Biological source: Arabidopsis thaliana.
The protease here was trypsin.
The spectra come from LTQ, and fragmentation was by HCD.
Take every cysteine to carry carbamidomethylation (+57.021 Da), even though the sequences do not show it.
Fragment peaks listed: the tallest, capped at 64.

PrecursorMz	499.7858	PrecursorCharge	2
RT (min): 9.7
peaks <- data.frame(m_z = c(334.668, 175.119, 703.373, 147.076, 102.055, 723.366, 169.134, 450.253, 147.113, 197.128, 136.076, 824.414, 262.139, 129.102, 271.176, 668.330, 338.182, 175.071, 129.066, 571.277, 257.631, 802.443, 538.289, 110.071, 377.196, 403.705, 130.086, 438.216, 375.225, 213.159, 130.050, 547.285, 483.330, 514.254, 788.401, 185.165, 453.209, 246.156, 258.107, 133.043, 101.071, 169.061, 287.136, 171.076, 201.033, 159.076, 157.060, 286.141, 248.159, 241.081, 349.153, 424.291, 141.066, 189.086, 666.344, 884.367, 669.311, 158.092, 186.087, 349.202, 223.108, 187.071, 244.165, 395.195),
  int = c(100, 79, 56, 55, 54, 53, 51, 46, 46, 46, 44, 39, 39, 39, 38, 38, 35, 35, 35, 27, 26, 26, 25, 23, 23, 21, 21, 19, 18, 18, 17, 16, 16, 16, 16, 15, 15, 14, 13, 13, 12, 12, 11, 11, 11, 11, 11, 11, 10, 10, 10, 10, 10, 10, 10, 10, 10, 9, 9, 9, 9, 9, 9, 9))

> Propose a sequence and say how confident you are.
#1 VPVGVGQNTK: 99%

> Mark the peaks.
703.373 = y(7) | 169.134 = a(2) | 450.253 = y(9)++ | 147.113 = y(1) | 197.128 = b(2) | 129.102 = y(1)-H2O | 802.443 = y(8) | 130.086 = y(1)-NH3 | 547.285 = y(5) | 101.071 = imm Q | 248.159 = y(2)
Likely interfering peptide: SSTGQYLDK, charge 2, m/z 499.74; its peaks: 175.071 = b(2) | 262.139 = y(2) | 375.225 = y(3) | 538.289 = y(4) | 666.344 = y(5) | 723.366 = y(6) | 824.414 = y(7)